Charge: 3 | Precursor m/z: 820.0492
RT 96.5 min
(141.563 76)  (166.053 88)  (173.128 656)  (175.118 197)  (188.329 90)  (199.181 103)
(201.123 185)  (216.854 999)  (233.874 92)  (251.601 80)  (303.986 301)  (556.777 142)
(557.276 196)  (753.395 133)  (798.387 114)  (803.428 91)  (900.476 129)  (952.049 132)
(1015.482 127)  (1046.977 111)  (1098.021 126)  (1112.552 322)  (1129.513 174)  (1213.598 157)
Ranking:
1. SLTGM(ox)LDTHTGDTPDFGNFFLR (90%)
Modified residues: oxidation on M5 | Chemical formula: C108H160N28O36S | Share of listed intensity explained: 48% | Bonds covered: 6 of 21 | From protein: Leucine-rich PPR motif-containing protein, mitochondrial (lrpprc, A0A8N1TT16) | Residues: 379-400 | Precursor neutral mass: 2457.126 Da | Residues the ladder does not order: S1-L2, T3-D12, P14-D15, G17-L21
Peak annotations:
173.128  a2
175.118  y1
201.123  b2
556.777  y9²⁺
557.276  y9²⁺ 13C
753.395  y6
900.476  y7
1112.552  y9
1129.513  y20²⁺
1213.598  y10

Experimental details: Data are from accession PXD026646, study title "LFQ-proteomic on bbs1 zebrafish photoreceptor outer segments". The sample analysed here came from Danio rerio. The sample: material: photoreceptor outer segments (retina); genotype: wild type sibling; time: adult, 5 months; extract: sucrose gradient enriched outer segments. Proteolysis was carried out with trypsin. Mass spectrometer Q Exactive HF, fragmentation HCD.